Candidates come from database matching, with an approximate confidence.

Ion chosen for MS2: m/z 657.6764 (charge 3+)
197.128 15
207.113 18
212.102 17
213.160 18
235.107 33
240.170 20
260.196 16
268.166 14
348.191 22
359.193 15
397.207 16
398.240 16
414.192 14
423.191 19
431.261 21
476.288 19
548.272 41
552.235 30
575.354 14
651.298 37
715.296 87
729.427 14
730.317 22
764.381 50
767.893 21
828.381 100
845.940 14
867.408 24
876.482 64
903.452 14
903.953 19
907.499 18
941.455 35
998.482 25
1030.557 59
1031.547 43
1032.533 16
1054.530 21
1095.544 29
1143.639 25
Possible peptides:
1) KSFIVATEPGILYEM[+15.9949]EK [99%]
Modified residues: oxidation on M15
Calculated mass: 1970.0071 Da
Mass error: +0.2 ppm
Explained intensity: 77%
Source protein: Quinolinate synthase (nadA, Q8KEW2)
Location: 241-257
Order taken from the database: K1-I4, A6-E8, M15-K17
Assigned peaks:
y3 +M[+15.9949]EK: 423.191
y3^2+: 212.102
y4 +E: 552.235
y5 +Y: 715.296
y6 +L: 828.381
y7 +I: 941.455
y8 +G: 998.482
y9 +P: 1095.544
y9^2+: 548.272
b4: 476.288
b5 +V: 575.354
b8 +ATE: 876.482
b10 +PG: 1030.557
b11 +I: 1143.639
y3-CH4SO: 359.193
y5-CH4SO: 651.298
y6-CH4SO: 764.381
y9-CH4SO: 1031.547
b7-H2O: 729.427
b16-H2O^2+: 903.953
internal SF-CO: 207.113
internal IV: 213.160
internal SF: 235.107
internal PGI: 268.166
internal SFI: 348.191
internal EPGI: 397.207

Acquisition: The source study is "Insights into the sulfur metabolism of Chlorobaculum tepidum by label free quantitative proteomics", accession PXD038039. Taxonomy: Chlorobaculum tepidum TLS. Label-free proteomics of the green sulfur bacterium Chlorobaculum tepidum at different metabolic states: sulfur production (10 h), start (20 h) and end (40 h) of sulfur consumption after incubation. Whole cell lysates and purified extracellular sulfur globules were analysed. Proteins were subjected to digestion with trypsin. The experiment used HCD for fragmentation.